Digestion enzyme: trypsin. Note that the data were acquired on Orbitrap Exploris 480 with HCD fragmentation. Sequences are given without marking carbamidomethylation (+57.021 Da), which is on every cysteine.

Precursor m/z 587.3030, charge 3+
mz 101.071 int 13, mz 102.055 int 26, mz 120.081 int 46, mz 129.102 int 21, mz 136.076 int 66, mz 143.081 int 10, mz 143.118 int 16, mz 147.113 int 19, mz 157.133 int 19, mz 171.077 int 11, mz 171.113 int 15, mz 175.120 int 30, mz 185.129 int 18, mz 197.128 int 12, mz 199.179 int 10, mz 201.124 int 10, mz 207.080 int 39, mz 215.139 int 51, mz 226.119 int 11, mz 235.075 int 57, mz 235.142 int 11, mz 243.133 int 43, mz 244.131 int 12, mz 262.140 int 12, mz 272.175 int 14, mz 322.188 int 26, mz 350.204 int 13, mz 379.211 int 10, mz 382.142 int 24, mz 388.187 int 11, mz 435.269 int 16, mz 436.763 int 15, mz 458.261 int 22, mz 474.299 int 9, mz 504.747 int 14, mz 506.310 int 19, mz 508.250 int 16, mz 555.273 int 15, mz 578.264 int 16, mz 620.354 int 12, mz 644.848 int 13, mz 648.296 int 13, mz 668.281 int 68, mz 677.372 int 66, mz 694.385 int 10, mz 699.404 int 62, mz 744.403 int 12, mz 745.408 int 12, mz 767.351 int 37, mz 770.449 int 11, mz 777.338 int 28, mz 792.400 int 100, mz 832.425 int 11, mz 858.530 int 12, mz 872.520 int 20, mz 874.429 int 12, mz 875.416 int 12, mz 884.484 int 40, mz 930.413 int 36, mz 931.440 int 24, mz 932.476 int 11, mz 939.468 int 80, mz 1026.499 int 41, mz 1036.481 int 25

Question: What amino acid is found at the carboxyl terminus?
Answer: It is lysine (K).

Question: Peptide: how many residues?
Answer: 16 amino acid residues.

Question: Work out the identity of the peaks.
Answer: y1 at 147.113, y2 at 262.140, y4 at 474.299, y6 at 699.404, y6²⁺ at 350.204, y7 at 770.449, y8 at 884.484, b2 at 185.129, b6 at 648.296, b7 at 777.338, y1-H2O at 129.102, y2-H2O at 244.131, a2 at 157.133, immonium Q at 101.071, immonium E at 102.055, immonium Y at 136.076

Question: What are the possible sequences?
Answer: LAGDYQEVNAPQVLDK, probability 99%
Further peaks fit a co-eluting peptide: ELYVCEFGR (2+, m/z 586.77): y1 at 175.120, b2 at 243.133, y3 at 379.211, y4 at 508.250, y5 at 668.281, y6 at 767.351, y7 at 930.413